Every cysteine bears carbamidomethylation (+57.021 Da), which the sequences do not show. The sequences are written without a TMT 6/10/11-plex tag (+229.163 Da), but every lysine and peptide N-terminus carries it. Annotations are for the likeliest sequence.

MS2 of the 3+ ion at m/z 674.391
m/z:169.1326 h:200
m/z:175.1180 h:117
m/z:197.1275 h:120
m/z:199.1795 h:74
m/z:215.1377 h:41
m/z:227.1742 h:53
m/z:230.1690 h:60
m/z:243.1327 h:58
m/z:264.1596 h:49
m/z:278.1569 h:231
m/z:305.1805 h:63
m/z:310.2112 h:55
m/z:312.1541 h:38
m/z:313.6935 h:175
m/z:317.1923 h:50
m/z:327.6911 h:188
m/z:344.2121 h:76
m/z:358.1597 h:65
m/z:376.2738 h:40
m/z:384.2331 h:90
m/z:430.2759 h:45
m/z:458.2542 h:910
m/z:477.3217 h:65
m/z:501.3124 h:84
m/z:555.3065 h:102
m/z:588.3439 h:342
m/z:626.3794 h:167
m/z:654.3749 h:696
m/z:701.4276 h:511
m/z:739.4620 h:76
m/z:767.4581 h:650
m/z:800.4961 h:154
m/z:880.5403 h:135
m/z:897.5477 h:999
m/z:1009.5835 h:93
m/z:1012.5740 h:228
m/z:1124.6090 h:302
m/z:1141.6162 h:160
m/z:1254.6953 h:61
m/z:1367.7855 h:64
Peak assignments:
169.13	internal-PV-28
175.12	y1
197.13	internal-PV
199.18	internal-LL-28
215.14	internal-LE-28
227.17	internal-LL
230.17	whole tag
243.13	internal-LE
310.21	internal-PVL
312.15	internal-DPV
317.19	y3
344.21	b1
358.16	internal-LED
430.28	y4
458.25	b2
501.31	y5
555.31	b3
588.34	y6
626.38	a4
654.37	b4
701.43	y7
739.46	a5
767.46	b5
800.50	y8
880.54	b6
897.55	y9
1009.58	b7
1012.57	y10
1124.61	b8
1141.62	y11
1254.70	y12
1367.79	y13
Candidate sequences:
1. NNPVLLEDPVLSAIAAR: secure
Chemical formula: C87[13C]4H154N23[15N]O27; Monoisotopic mass: 2020.1520 Da; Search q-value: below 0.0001; Precursor neutral mass: 2020.151 Da

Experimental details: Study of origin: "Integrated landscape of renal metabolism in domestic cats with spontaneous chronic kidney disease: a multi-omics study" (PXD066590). The sample originates from Felis catus. Sample conditions: material: kidney cortex. Digestion was done with trypsin. Instrument for these spectra: Orbitrap Fusion Lumos.